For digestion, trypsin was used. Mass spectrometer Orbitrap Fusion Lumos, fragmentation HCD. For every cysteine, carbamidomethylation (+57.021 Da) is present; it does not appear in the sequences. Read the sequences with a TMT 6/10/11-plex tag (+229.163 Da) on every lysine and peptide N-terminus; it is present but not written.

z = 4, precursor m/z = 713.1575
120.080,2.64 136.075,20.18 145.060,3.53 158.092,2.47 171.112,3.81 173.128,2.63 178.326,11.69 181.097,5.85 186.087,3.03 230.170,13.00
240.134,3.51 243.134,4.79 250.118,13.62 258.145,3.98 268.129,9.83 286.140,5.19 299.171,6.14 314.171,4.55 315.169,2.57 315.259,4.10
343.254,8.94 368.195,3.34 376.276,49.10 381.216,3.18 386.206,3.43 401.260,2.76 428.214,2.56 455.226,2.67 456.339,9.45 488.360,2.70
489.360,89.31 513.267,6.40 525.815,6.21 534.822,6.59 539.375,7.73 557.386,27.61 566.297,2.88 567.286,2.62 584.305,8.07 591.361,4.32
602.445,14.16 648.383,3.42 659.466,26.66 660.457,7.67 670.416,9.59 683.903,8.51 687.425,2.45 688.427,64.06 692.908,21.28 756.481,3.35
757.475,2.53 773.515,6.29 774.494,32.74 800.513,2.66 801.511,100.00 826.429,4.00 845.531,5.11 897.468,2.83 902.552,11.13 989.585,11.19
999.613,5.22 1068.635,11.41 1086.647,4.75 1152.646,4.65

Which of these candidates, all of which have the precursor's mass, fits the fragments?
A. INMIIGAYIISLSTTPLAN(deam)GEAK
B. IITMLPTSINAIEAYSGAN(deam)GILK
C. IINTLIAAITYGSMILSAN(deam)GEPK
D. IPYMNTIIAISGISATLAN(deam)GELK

Option: B; peptide: IITMLPTSINAIEAYSGAN(deam)GILK. For the b and y ions, the match counts are 2 for A, 16 for B, 3 for C and 3 for D.

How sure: 0.98
Peak assignments: y1+ at 376.276, y2+ at 489.360, y3+ at 602.445, y4+ at 659.466, y5+ at 774.494, y6+ at 845.531, y7+ at 902.552, y8+ at 989.585, y9+ at 1152.646, b1+ at 343.254, b2+ at 456.339, b3+ at 557.386, b4+ at 688.427, b5+ at 801.511, b7+ at 999.613, b8+ at 1086.647, b3-H2O+ at 539.375, b4-H2O+ at 670.416, b8-H2O+ at 1068.635, a1+ at 315.259, a5+ at 773.515, internal SG at 145.060, internal NA-CO at 158.092, internal GI at 171.112, internal NA at 186.087, internal IE at 243.134, internal PTS-H2O at 268.129, internal PTS at 286.140, internal INA at 299.171, internal AIE at 314.171, internal SIN at 315.169, internal SINA at 386.206, internal NAIE at 428.214, internal PTSIN at 513.267, internal PTSINA at 584.305, Y immonium at 136.075, intact tag at 230.170